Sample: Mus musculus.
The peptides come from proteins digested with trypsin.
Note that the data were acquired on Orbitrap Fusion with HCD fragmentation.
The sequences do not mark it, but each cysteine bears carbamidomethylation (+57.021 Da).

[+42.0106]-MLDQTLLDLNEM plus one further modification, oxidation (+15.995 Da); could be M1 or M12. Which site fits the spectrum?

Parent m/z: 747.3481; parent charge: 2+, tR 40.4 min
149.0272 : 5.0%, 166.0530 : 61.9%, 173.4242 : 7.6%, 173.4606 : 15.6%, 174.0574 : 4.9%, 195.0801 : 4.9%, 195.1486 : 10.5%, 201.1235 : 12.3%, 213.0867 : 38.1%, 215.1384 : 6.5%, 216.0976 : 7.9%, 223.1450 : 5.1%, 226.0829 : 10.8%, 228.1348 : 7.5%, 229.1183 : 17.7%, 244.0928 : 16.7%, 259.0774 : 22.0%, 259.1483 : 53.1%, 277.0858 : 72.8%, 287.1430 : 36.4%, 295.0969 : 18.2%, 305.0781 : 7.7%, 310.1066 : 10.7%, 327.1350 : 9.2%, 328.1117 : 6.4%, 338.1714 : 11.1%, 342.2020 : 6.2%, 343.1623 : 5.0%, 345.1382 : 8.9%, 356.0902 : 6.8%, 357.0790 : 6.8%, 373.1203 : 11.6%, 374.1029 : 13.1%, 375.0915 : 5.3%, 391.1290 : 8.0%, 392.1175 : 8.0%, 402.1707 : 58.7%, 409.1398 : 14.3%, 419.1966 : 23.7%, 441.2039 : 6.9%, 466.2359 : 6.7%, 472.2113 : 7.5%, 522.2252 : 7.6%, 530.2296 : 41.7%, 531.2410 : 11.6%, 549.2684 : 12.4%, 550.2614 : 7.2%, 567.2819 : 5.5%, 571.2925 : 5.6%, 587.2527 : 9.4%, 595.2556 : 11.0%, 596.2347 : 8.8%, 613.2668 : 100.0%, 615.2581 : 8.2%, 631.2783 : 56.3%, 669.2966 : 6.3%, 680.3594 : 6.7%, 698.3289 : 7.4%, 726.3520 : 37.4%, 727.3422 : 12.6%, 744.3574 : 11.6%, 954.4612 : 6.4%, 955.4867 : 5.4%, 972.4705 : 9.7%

The ion evidence from y1 at 166.0530, b3 at 402.1707 and b5 at 631.2783 matches a modified M12 and not a modification on M1. The modification is located at M12, i.e. [+42.0106]-MLDQTLLDLNEM[+15.9949].

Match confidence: probable
Ion assignments:
613.2668,b5-H2O
277.0858,y2-H2O
166.0530,y1
402.1707,b3
631.2783,b5
259.1483,a2
530.2296,b4
726.3520,b6-H2O
287.1430,b2
295.0969,y2
229.1183,int. LD
244.0928,int. DQ
409.1398,y3
727.3422,b6-NH3
201.1235,int. LD-CO
744.3574,b6
972.4705,b8
392.1175,y3-NH3
391.1290,y3-H2O
216.0976,int. DQ-CO
522.2252,y4
228.1348,int. LN
215.1384,int. TL
954.4612,b8-H2O
342.2020,int. LLD
343.1623,int. DLN
174.0574,b1